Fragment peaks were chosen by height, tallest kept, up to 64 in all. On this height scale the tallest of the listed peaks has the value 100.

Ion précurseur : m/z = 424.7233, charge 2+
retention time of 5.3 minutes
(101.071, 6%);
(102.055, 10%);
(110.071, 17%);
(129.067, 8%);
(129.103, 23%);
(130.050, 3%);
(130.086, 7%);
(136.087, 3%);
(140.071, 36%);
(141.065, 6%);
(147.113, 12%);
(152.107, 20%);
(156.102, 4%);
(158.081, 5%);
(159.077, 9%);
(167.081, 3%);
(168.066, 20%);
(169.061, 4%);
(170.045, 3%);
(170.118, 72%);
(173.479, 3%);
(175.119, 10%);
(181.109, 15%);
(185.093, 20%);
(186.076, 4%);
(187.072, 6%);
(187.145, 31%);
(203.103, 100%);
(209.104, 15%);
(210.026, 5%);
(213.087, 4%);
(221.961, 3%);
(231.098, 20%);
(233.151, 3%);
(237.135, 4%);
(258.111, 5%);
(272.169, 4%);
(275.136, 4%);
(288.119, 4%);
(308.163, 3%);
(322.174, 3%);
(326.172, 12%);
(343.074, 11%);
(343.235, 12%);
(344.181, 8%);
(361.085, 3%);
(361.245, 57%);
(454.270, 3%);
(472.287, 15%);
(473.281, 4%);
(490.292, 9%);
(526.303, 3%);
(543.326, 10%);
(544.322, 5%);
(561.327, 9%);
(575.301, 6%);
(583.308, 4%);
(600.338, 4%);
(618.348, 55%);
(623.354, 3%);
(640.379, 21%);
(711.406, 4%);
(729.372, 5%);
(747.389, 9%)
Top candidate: TEGAEK(hib)K
P(correct): 90%
PTMs: hydroxyisobutyrylation on K6
Chemical formula: C35H61N9O15
Calculated monoisotopic mass: 847.4287 Da
Cleavages seen: 6 of 6
Neutral mass: 847.432 Da
Peaks accounted for:
ion	m/z
imm E	102.055
y1-H2O	129.103
y1-NH3	130.086
y1	147.113
a2	203.103
b2-H2O	213.087
b2	231.098
int EGA	258.111
b3	288.119
y2-H2O	343.235
y2	361.245
y3	490.292
y4	561.327
y5-H2O	600.338
y5	618.348
y6	747.389

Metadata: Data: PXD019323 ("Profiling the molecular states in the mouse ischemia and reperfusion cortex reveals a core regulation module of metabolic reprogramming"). Origin (species): Mus musculus. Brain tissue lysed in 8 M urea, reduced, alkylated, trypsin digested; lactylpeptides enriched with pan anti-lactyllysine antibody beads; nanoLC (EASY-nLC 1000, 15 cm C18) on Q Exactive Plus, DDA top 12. Peptides were produced with trypsin as the protease. The mass spectrometer used was Q Exactive Plus, with HCD as the fragmentation method.